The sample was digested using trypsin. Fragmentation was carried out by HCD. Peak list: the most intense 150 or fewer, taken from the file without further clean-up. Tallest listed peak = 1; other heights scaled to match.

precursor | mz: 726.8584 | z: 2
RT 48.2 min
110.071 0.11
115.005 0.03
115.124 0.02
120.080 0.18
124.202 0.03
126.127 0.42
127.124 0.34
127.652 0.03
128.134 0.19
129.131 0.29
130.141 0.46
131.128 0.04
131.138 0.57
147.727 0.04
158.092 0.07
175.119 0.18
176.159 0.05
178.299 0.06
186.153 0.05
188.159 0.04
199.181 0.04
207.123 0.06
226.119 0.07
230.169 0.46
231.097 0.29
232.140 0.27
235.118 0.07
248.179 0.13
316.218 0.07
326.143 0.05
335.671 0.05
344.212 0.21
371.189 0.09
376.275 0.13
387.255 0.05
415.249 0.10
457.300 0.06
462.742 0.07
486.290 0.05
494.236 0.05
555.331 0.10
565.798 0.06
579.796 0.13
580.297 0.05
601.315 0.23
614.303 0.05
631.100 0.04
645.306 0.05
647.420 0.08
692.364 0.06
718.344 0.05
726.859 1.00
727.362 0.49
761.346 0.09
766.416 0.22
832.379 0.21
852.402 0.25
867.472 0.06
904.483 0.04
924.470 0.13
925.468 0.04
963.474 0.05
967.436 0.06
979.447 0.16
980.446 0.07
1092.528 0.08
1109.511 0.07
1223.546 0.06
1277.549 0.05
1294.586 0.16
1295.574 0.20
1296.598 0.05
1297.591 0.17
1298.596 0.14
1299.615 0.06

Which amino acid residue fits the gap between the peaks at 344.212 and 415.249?
The spacing of 71.037 matches alanine (A), whose residue mass is 71.037.

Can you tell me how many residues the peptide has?
Its length is 11 residues.

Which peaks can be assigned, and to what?
immonium F	120.080
reporter	126.127
reporter	127.124
reporter	128.134
reporter	129.131
reporter	130.141
reporter	131.138
y1-NH3	158.092
y1	175.119
intact tag	230.169
y2	232.140
a1	316.218
b1	344.212
a2	387.255
b2	415.249
b3	486.290
b4	601.315
y6	692.364
precursor-NH3^2	718.344
precursor^2	726.859
precursor^2+i	727.362
b5	761.346
b6	832.379
y7	852.402
y8	967.436
b7	979.447
b7+i	980.446
b8	1092.528
y10	1109.511

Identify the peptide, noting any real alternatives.
1) (+229.16)-NAADC(+57.02)AFLEGR, very high

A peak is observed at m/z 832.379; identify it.
Peak m/z 832.379 -> b6: the first 6 residues (NAADCA), charge 1+.

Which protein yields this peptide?
Plexin-A1 (Plxna1, P70206, Mus musculus), residues 687 to 697.

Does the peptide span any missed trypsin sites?
None were missed.

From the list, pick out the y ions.
y1, y2, y6, y7, y8 and y10.